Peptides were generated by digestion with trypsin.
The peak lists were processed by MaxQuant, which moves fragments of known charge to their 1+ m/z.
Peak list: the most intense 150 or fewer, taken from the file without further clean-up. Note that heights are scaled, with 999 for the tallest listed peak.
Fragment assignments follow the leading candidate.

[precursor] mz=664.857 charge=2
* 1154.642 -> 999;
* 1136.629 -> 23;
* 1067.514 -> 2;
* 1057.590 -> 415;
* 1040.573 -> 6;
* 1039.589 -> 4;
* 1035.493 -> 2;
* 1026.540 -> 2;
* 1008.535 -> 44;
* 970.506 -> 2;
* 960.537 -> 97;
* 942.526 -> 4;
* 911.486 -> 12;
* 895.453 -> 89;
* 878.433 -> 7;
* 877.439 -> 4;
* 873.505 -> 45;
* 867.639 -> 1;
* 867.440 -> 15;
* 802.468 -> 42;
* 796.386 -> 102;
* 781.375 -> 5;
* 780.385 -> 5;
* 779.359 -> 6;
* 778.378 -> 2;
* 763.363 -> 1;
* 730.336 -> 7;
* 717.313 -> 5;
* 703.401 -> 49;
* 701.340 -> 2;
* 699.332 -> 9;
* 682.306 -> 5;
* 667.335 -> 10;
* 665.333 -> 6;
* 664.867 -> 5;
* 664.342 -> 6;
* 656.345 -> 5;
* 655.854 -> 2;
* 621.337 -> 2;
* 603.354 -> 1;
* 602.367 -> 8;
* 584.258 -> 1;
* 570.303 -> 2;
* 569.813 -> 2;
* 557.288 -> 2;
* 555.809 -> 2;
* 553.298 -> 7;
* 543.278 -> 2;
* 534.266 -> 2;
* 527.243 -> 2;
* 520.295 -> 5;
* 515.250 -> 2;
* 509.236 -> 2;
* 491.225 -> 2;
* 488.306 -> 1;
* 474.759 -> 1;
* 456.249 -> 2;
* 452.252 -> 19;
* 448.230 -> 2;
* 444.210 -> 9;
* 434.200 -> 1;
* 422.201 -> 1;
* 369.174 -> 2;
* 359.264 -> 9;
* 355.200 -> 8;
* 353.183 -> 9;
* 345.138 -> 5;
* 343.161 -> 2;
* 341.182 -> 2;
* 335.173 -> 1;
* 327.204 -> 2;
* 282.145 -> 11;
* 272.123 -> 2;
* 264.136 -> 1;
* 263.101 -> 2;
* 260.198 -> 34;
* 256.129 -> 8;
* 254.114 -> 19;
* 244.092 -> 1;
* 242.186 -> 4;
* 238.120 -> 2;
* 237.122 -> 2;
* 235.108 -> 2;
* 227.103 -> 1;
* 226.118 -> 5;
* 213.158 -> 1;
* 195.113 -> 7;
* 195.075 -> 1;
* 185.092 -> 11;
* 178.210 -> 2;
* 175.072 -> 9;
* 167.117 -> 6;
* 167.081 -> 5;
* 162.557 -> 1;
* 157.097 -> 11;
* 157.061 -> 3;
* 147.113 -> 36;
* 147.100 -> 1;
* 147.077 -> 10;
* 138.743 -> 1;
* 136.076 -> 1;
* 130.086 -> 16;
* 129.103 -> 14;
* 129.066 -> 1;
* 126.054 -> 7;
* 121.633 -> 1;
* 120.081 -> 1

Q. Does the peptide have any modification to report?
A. The answer is no.

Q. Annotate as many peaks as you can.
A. 147.113 y1, 260.198 y2, 359.264 y3, 488.306 y4, 703.401 y6, 802.468 y7, 873.505 y8, 960.537 y9, 1057.590 y10, 1154.642 y11, 621.337 y12 2+, 175.072 b2, 272.123 b3, 369.174 b4, 527.243 b6, 129.103 y1-H2O, 130.086 y1-NH3, 242.186 y2-H2O, 942.526 y9-H2O, 1039.589 y10-H2O, 1040.573 y10-NH3, 520.295 y10-H2O 2+, 1136.629 y11-H2O, 157.061 b2-H2O, 254.114 b3-H2O, 509.236 b6-H2O, 147.077 a2, 341.182 a4, 655.854 parent-H2O 2+, 656.345 parent-NH3 2+, 157.097 SP-CO internal, 167.081 SP-H2O internal, 167.117 PP-CO internal, 185.092 SP internal, 195.113 PP internal, 213.158 VI internal, 238.120 PSA-H2O internal, 244.092 NE internal, 256.129 PSA internal, 264.136 SPP-H2O internal, 282.145 SPP internal, 343.161 NEV internal, 345.138 TNE internal, 353.183 PPSA internal, 355.200 PSAV internal, 444.210 VTNE internal, 452.252 PPSAV internal, 456.249 NEVI internal, 553.298 PPSAVT internal

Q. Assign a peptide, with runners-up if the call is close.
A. SSPPSAVTNEVIK
Confidence in the match: confident, 99%
Could also be: none found

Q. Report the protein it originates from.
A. Endoribonuclease Dicer (LOC113498214, A0A7E5W011, Trichoplusia ni), residues 625 to 637 (shared; other genes: 1).

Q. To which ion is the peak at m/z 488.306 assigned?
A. The signal at m/z 488.306 corresponds to y4, namely the last 4 residues (EVIK), charge 1+.